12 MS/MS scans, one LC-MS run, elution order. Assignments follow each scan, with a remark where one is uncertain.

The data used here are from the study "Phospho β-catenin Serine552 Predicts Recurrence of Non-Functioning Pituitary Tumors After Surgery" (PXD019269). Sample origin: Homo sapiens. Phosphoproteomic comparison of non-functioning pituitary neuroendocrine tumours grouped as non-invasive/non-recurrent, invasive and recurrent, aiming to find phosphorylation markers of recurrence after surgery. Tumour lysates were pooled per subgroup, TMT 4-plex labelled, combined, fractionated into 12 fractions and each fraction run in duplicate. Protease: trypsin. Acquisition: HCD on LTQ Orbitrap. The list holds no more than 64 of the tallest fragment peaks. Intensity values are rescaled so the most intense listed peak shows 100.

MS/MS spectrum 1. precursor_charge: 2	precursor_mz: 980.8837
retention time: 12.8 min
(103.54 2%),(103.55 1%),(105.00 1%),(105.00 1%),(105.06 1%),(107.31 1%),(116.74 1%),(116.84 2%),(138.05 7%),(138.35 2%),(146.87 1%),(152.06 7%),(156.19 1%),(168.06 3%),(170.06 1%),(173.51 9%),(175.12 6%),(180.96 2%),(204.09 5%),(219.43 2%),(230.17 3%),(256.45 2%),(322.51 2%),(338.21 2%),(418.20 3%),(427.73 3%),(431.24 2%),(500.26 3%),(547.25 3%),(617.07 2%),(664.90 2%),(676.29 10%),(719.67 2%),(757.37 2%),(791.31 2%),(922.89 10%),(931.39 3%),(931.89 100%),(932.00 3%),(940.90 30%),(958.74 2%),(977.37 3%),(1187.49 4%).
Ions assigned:
175.12 → y1
230.17 → cleaved tag
418.20 → y4
431.24 → b3
500.26 → b4-H3PO4
547.25 → y5
676.29 → y6
757.37 → b6-H3PO4
791.31 → y7
931.89 → precursor-H3PO4++
977.37 → y9
1187.49 → b10-H3PO4
Possible sequences: {"[+229.1629]-GSGS[+79.9663]EQEGEDEEGGER": "secure"}

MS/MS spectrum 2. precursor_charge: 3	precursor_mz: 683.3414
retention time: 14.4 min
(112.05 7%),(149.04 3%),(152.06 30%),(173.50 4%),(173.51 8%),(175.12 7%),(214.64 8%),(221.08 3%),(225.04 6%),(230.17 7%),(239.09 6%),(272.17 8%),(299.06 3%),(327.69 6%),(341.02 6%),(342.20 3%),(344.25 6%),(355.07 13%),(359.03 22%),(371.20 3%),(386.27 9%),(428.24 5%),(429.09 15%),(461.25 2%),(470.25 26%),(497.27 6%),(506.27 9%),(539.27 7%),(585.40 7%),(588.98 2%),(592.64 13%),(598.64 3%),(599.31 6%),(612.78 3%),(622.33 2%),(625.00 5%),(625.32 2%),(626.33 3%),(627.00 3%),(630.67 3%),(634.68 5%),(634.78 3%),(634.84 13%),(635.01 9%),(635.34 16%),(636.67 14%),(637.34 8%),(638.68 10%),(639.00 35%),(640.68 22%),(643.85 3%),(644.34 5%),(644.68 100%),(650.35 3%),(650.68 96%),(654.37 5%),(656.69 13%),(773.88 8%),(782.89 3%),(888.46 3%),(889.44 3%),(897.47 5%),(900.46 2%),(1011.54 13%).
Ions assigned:
175.12 → y1
214.64 → y3++
230.17 → cleaved tag
272.17 → y2
327.69 → y5++
342.20 → b4++
371.20 → y6++
386.27 → b1
428.24 → b6++
461.25 → y8-H2O++
470.25 → y8++
506.27 → b8-H3PO4++
637.34 → y5-NH3
650.68 → precursor-H3PO4+++
654.37 → y5
782.89 → y15-H3PO4++
888.46 → b15-H3PO4++
1011.54 → b8-H3PO4
Possible sequences: {"[+229.1629]-RPAEATSS[+79.9663]PTSPERPR": "probable"}

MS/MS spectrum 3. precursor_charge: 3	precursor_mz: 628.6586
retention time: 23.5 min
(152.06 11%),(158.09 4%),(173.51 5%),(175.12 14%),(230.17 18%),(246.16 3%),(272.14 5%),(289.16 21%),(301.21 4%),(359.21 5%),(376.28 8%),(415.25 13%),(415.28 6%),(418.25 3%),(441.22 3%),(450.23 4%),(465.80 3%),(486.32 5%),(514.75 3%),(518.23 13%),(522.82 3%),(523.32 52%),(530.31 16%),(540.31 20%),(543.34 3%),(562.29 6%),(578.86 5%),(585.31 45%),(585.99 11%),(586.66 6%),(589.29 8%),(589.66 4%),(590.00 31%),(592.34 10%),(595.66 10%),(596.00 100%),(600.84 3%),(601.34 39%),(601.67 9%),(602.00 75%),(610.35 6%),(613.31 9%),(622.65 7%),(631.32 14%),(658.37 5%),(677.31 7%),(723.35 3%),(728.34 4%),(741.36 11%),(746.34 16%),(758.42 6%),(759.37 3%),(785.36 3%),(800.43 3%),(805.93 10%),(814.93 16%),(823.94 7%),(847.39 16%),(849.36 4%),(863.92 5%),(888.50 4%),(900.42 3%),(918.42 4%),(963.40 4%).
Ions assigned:
158.09 → y1-NH3
175.12 → y1
230.17 → cleaved tag
246.16 → y2
359.21 → b1
415.28 → b3++
465.80 → b4++
523.32 → b5++
585.31 → y5
596.00 → precursor-H3PO4+++
601.34 → b7-H3PO4++
622.65 → precursor-H2O+++
741.36 → y7-H3PO4
Possible sequences: {"[+229.1629]-ELK[+229.1629]TDSS[+79.9663]PNQAR": "probable", "[+229.1629]-ELK[+229.1629]TDS[+79.9663]SPNQAR": "outside chance"}
These differ only in where the modification sits.

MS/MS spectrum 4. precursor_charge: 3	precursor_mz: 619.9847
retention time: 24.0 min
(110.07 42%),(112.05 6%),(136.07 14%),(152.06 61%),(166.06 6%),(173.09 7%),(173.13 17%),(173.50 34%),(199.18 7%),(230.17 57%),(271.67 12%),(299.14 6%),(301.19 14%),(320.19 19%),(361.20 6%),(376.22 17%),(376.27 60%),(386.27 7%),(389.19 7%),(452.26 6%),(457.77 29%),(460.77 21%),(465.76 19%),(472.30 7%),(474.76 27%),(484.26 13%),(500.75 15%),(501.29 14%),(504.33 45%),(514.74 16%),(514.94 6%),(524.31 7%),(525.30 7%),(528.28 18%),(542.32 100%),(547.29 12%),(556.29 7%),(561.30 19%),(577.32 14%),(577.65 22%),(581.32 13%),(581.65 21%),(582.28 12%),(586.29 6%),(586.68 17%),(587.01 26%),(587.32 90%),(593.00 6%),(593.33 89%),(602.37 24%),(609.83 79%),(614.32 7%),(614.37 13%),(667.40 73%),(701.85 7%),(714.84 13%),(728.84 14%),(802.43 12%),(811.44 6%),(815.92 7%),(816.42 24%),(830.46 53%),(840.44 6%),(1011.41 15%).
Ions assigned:
110.07 → immonium H
136.07 → immonium Y
230.17 → cleaved tag
271.67 → b3-H3PO4++
320.19 → b4-H3PO4++
376.27 → y1
386.27 → b1
389.19 → internal PPGH
465.76 → b7-H3PO4++
484.26 → y5++
504.33 → y2
514.74 → b7++
542.32 → b3-H3PO4
547.29 → b8-H3PO4++
561.30 → y7++
587.32 → precursor-H3PO4+++
609.83 → y8++
667.40 → y3
830.46 → y4
Possible sequences: {"[+229.1629]-RSS[+79.9663]PPGHYYQK[+229.1629]": "probable", "[+229.1629]-RS[+79.9663]SPPGHYYQK[+229.1629]": "outside chance"}
These differ only in where the modification sits.

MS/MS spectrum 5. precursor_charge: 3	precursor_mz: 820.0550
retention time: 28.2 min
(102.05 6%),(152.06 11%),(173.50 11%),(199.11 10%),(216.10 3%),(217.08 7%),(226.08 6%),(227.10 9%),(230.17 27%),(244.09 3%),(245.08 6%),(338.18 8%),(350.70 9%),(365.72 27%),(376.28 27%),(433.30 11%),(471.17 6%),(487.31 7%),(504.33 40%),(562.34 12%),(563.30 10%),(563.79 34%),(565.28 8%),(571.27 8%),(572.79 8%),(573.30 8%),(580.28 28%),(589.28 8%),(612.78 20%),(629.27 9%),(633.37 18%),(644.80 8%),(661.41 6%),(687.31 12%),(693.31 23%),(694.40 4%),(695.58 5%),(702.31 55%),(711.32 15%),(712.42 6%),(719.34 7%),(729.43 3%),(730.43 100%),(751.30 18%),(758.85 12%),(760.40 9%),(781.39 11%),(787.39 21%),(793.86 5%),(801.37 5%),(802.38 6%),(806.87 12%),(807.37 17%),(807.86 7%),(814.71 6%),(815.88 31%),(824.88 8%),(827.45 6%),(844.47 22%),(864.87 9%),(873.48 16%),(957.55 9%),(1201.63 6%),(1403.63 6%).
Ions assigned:
102.05 → immonium E
199.11 → internal PE-CO
216.10 → internal TN
217.08 → internal ED-CO
226.08 → internal NE-H2O
227.10 → internal PE
230.17 → cleaved tag
244.09 → internal NE
245.08 → internal ED
350.70 → b5-H3PO4++
365.72 → y4++
376.28 → y1
487.31 → y2-NH3
504.33 → y2
580.28 → b9-H3PO4++
629.27 → b9++
633.37 → y3
644.80 → b10-H3PO4++
702.31 → b11-H3PO4++
712.42 → y4-H2O
730.43 → y4
751.30 → b11++
758.85 → b12-H3PO4++
787.39 → precursor-H3PO4+++
815.88 → b13-H3PO4++
827.45 → y5-NH3
844.47 → y5
864.87 → b13++
957.55 → y6
1201.63 → y8
1403.63 → b11-H3PO4
Possible sequences: {"[+229.1629]-GRTSS[+79.9663]TNEDEDLNPEQK[+229.1629]": "uncertain", "[+229.1629]-GRTS[+79.9663]STNEDEDLNPEQK[+229.1629]": "outside chance", "[+229.1629]-GRT[+79.9663]SSTNEDEDLNPEQK[+229.1629]": "outside chance"}
These differ only in where the modification sits.

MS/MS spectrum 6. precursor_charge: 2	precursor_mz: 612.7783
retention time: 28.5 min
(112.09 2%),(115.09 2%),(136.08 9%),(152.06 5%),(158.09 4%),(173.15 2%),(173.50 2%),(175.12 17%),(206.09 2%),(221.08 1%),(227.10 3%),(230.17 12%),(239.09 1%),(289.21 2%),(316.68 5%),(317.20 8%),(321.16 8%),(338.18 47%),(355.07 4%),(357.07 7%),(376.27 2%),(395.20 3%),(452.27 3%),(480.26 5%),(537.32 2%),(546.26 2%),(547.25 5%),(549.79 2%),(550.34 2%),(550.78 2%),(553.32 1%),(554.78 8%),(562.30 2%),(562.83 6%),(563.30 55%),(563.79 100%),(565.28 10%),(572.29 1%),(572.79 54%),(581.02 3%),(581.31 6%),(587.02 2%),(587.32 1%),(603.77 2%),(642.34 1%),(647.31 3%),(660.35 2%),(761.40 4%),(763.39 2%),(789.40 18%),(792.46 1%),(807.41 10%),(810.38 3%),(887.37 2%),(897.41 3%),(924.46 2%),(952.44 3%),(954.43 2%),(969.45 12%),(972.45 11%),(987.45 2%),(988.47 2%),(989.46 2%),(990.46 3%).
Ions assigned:
112.09 → immonium R-NH3
136.08 → immonium Y
158.09 → y1-NH3
175.12 → y1
227.10 → internal PE
230.17 → cleaved tag
289.21 → a1
317.20 → b1
321.16 → y2-NH3
338.18 → y2
452.27 → a2
480.26 → b2
546.26 → y4-H2O
547.25 → y4-NH3
563.30 → b3-H3PO4
563.79 → precursor-H3PO4++
603.77 → precursor-H2O++
647.31 → y5-H3PO4
660.35 → b4-H3PO4
789.40 → b5-H3PO4
810.38 → y6-H3PO4
887.37 → b5
Possible sequences: {"[+229.1629]-SYT[+79.9663]PEYR": "secure"}

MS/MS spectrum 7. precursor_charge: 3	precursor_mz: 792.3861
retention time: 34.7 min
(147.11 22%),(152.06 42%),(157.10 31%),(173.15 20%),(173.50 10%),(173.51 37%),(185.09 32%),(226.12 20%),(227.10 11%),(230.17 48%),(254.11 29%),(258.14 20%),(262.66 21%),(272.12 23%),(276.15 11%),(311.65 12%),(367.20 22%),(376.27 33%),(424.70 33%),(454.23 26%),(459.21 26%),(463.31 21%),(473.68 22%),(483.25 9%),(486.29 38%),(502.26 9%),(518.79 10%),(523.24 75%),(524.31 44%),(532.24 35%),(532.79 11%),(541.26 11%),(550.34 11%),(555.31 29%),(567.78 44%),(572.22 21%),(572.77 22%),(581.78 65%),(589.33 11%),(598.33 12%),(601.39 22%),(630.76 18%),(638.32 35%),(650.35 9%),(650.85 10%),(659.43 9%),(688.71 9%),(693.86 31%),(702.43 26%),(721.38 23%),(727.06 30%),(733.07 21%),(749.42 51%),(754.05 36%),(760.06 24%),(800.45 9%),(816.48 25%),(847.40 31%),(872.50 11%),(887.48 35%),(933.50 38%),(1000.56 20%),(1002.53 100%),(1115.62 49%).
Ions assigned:
226.12 → y2-H2O
227.10 → y2-NH3
230.17 → cleaved tag
311.65 → b3-H3PO4++
424.70 → b5-H3PO4++
473.68 → b5++
532.24 → b7-H3PO4++
541.26 → internal PESQV
572.22 → b7-H2O++
581.78 → b8-H3PO4++
601.39 → y3
630.76 → b8++
638.32 → b9-H3PO4++
702.43 → y4
816.48 → y5
1002.53 → y7
1115.62 → y8
Possible sequences: {"[+229.1629]-S[+79.9663]RS[+79.9663]PESQVIGENTK[+229.1629]QP": "secure"}

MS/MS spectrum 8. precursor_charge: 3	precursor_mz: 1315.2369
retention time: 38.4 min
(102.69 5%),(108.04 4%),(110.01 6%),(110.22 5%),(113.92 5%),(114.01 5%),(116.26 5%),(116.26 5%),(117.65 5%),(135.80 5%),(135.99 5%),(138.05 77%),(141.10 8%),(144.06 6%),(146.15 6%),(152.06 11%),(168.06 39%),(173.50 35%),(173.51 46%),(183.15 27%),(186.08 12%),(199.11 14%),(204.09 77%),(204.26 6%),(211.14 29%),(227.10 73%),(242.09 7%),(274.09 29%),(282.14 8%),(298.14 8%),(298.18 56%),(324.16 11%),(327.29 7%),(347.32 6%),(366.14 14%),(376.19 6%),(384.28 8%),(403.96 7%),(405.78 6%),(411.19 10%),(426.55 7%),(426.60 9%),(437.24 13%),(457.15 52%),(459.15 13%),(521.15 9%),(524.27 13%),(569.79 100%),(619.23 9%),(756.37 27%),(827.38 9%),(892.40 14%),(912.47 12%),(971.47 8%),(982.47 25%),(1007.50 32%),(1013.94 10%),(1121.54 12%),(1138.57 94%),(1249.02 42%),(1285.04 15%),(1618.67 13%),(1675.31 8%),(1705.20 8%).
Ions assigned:
282.14 → b3
298.14 → internal APE
298.18 → internal PLS
324.16 → internal PEP
411.19 → b4
437.24 → internal PEPL
524.27 → internal PEPLS
569.79 → y12++
756.37 → y9
827.38 → y17++
912.47 → y10
1013.94 → y20++
1121.54 → y12-NH3
1138.57 → y12
1249.02 → y24++
1618.67 → y33++
Possible sequences: {"[+42.0106]-AAPEPLSPAGGAGEEAPEEDEDEAEAEDPERPNAGAGGGR": "uncertain"}

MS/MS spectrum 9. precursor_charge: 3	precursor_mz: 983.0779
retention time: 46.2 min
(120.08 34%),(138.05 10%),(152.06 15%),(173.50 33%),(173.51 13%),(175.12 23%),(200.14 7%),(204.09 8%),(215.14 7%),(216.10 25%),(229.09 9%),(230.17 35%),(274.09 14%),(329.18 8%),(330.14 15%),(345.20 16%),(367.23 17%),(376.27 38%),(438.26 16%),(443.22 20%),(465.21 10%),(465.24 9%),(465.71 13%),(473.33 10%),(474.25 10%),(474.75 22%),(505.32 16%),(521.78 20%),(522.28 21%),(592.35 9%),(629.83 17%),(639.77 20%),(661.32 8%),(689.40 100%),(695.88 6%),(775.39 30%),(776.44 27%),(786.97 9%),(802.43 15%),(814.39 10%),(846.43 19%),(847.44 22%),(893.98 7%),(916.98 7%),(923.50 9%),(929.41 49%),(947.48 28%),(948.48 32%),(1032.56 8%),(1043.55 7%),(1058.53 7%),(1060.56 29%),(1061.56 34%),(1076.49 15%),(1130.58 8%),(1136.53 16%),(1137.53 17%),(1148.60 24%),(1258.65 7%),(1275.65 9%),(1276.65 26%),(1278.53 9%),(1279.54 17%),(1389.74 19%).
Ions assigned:
120.08 → immonium F
230.17 → cleaved tag
345.20 → y4++
367.23 → b1
376.27 → y1
438.26 → b2
465.21 → b7++
505.32 → y2
592.35 → y3
639.77 → b10++
689.40 → y4
776.44 → y5
814.39 → b6
923.50 → y6
929.41 → b7
1076.49 → b8
1278.53 → b10
Possible sequences: {"[+229.1629]-HASSSDDFSDFSDDS[+79.9663]DFSPSEK[+229.1629]": "uncertain", "[+229.1629]-HASSSDDFSDFS[+79.9663]DDSDFSPSEK[+229.1629]": "uncertain"}
These differ only in where the modification sits.

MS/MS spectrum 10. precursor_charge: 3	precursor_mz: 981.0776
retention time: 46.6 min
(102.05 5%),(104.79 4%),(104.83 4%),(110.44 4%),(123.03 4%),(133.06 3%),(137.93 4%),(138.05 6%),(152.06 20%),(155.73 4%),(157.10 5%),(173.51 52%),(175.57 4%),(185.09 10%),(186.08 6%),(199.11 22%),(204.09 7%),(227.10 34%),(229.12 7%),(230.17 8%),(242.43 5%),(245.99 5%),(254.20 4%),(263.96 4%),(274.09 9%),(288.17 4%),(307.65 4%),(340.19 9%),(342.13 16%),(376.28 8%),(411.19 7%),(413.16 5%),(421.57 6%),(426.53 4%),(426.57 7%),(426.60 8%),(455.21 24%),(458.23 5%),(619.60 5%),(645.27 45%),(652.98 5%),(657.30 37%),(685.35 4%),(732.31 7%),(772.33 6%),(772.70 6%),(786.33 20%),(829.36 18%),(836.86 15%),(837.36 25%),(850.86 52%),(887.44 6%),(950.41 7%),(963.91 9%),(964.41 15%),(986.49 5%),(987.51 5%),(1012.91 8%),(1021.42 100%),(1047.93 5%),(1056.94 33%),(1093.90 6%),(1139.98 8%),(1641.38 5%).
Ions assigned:
102.05 → immonium E
157.10 → internal PS-CO
185.09 → internal PS
199.11 → internal EP-CO
227.10 → internal EP
229.12 → internal LD
230.17 → cleaved tag
340.19 → internal PEL
342.13 → internal PED
411.19 → internal PSPE
413.16 → internal PEDA
455.21 → internal PELD
645.27 → y6
657.30 → b8++
786.33 → b10++
829.36 → y8
850.86 → b11++
963.91 → b13++
964.41 → b13++ iso1
1012.91 → b14-NH3++
1021.42 → b14++
1047.93 → b15-H2O++
1056.94 → b15++
1139.98 → b17-H2O++
Possible sequences: {"[+229.1629]-DEEERYFDEEEPEDAPSPELDGD": "probable"}

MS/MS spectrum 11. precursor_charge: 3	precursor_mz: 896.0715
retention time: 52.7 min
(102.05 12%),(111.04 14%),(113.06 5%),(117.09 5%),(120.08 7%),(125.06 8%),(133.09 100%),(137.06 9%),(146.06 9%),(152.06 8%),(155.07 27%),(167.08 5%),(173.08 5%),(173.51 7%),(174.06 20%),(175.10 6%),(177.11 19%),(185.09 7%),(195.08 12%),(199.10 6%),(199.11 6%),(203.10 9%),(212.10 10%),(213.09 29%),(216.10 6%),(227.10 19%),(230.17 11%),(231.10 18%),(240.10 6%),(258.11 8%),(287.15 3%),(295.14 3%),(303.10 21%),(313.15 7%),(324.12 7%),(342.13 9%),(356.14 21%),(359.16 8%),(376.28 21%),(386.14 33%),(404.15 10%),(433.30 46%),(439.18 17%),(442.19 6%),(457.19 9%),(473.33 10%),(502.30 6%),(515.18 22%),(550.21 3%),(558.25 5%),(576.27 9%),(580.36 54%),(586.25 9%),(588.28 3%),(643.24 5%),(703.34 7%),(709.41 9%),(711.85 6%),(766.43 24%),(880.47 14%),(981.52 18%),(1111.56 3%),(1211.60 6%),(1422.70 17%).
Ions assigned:
102.05 → immonium E
120.08 → immonium F
146.06 → a1
174.06 → b1
199.11 → internal PE-CO
203.10 → internal ET-CO
212.10 → internal PN
213.09 → internal ET-H2O
216.10 → internal NT
227.10 → internal PE
230.17 → cleaved tag
231.10 → internal ET
240.10 → internal EQ-H2O
258.11 → internal EQ
295.14 → internal PNT-H2O
303.10 → b2
313.15 → internal PNT
356.14 → internal PEE
359.16 → internal TEQ
376.28 → y1
386.14 → b3-H2O
404.15 → b3
433.30 → y2
442.19 → internal PNTE
457.19 → internal PEET
515.18 → b4-H2O
580.36 → y3
643.24 → b5-H2O
703.34 → y11-NH3++
709.41 → y4
711.85 → y11++
766.43 → y5
880.47 → y6
981.52 → y7
1211.60 → y9
1422.70 → y11
Possible sequences: {"[+42.0106]-METEQPEETFPNTETNGEFGK[+229.1629]": "secure"}

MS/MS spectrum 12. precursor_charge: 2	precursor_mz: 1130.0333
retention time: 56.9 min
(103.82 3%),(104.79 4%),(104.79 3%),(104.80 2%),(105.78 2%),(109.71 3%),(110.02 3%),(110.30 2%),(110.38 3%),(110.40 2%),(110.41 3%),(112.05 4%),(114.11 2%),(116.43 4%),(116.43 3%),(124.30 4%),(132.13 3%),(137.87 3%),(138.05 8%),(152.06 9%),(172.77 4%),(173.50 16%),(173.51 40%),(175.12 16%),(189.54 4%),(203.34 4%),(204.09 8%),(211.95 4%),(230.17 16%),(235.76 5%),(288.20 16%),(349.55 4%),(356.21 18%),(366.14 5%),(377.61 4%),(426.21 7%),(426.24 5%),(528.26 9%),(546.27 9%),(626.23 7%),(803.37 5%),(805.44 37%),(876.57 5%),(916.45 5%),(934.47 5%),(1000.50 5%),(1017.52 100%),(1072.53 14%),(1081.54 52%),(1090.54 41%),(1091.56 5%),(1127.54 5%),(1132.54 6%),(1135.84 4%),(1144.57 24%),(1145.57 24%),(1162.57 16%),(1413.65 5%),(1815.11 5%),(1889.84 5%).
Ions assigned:
175.12 → y1
230.17 → cleaved tag
288.20 → y2
356.21 → b2-H3PO4
528.26 → b4-H3PO4
626.23 → b4
803.37 → b7-H3PO4
805.44 → y7
916.45 → b8-H3PO4
1000.50 → y9-NH3
1017.52 → y9
1132.54 → y10
1144.57 → b10-H3PO4
1145.57 → b10-H3PO4 iso1
Possible sequences: {"[+229.1629]-GS[+79.9663]GDTSSLIDPDTSLSELR": "probable"}